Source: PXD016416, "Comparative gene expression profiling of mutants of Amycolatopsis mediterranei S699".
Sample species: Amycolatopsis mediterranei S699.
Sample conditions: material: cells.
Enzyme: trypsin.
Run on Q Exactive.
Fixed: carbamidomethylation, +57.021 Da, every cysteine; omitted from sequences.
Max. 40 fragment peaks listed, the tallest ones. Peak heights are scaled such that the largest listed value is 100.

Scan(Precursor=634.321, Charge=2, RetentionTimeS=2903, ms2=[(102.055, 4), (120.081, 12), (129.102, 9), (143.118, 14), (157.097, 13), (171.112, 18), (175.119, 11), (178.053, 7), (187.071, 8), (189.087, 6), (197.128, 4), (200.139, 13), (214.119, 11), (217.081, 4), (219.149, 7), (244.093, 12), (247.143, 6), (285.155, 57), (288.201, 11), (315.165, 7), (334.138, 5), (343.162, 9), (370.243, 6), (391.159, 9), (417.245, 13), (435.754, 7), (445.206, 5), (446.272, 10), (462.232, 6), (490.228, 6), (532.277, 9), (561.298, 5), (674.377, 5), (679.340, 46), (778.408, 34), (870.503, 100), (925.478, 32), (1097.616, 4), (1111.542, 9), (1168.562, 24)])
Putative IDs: {"VGGEFVFDELR": "99%"}
PTMs: none
Formula: C58H86N14O18
Theoretical neutral mass: 1266.6245 Da
Explained intensity: 54%
Bond coverage: 10 of 10
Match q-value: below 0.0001
From protein: Heme oxygenase (RAM_43510, A0A9R0UDJ7)
Organism: Amycolatopsis mediterranei
Precursor neutral mass: 1266.627 Da
Order not shown by the fragments: none
Peak annotations: y(1) 175.119 | y(2) 288.201 | y(3) 417.245 | y(4) 532.277 | y(5) 679.340 | y(6) 778.408 | y(7) 925.478 | y(9) 1111.542 | y(10) 1168.562 | b(2) 157.097 | b(3) 214.119 | b(4) 343.162 | b(5) 490.228 | a(2) 129.102 | a(4) 315.165 | a(5) 462.232 | int. GE 187.071 | int. FV-CO 219.149 | int. GGE 244.093 | int. FV 247.143 | int. GEF 334.138 | int. GGEF 391.159 | imm E 102.055 | imm F 120.081
Further peaks fit a co-eluting peptide: GINIPVIDVATR [z=2] - b(2) 171.112 | b(3) 285.155 | y(4) 446.272 | y(5) 561.298 | y(6) 674.377 | y(8) 870.503